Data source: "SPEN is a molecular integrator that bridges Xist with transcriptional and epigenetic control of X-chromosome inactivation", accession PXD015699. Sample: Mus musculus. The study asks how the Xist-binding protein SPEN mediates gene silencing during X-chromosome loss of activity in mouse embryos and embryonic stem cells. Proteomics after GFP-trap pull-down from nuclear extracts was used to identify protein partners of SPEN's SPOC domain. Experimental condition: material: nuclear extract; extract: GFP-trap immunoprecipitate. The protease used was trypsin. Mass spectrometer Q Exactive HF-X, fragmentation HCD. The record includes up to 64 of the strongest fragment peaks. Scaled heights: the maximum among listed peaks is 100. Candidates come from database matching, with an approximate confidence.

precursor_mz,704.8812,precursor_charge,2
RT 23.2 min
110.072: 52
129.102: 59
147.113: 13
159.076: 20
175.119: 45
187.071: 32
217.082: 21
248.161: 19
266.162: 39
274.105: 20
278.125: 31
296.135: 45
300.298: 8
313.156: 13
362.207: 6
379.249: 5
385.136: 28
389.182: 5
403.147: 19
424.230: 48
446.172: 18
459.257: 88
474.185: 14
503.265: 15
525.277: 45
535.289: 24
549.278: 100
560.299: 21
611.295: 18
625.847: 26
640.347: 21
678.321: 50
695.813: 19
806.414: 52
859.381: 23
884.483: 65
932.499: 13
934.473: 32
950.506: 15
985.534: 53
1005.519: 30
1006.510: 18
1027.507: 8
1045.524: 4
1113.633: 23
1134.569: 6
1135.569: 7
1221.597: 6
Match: ASHKTPNITPNTK
Conf.: very high, 99%
Modifications: none; Theoretical neutral mass: 1407.7470 Da; Mass error: +0.6 ppm; Explained intensity: 51%; Cleavages seen: 9 of 12; Protein match: Anillin (Anln, Q8K298); Protein positions: 388-400; Precursor neutral mass: 1407.748 Da; Order taken from the database: A1-S2, P6-I8
Assignments: 110.072 is immonium H, 129.102 is y(1)-H2O, 147.113 is y(1), 159.076 is b(2), 248.161 is y(2), 266.162 is internal HK, 278.125 is b(3)-H2O, 296.135 is b(3), 362.207 is y(3), 424.230 is b(4), 459.257 is y(4), 525.277 is b(5), 560.299 is y(5), 625.847 is y(11)²⁺, 884.483 is y(8), 932.499 is b(9)-H2O, 950.506 is b(9), 985.534 is y(9), 1113.633 is y(10)